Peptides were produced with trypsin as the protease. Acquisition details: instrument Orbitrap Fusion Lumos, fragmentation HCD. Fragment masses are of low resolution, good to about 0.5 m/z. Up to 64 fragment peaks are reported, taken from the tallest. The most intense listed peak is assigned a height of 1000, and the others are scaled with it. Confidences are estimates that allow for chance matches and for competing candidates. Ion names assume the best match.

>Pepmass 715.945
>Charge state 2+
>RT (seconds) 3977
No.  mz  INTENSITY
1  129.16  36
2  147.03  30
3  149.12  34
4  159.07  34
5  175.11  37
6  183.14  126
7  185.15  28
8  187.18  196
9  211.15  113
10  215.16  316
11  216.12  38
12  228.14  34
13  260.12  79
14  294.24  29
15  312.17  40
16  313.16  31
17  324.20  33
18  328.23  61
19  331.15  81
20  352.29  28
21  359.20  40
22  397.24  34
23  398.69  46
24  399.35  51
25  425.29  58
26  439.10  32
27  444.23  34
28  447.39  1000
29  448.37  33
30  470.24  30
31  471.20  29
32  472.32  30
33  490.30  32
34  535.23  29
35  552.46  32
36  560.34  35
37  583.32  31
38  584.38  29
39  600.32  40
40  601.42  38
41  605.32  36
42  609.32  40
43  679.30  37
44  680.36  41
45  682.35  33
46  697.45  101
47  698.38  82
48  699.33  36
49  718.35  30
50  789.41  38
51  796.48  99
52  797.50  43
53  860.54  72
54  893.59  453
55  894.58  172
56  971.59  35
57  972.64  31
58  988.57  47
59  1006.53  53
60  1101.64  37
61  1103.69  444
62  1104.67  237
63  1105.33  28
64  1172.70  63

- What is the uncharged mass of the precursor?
  Result 1429.875 Da; calc: (m/z − 1.00728) × 2.

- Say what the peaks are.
  y1 175.11, y3 359.20, y4 472.32, y5 600.32, y7 796.48, y8 893.59, y8 2+ 447.39, y9 1006.53, y10 1103.69, y10 2+ 552.46, b2 215.16, b3 328.23, b4 425.29, y5-NH3 583.32, y6-NH3 682.35, y9-H2O 988.57, a2 187.18, a4 397.24, y7 isotope 797.50, y8 isotope 894.58, y10 isotope 1104.67

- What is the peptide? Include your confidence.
  TLLPLPPVQLPSR - firm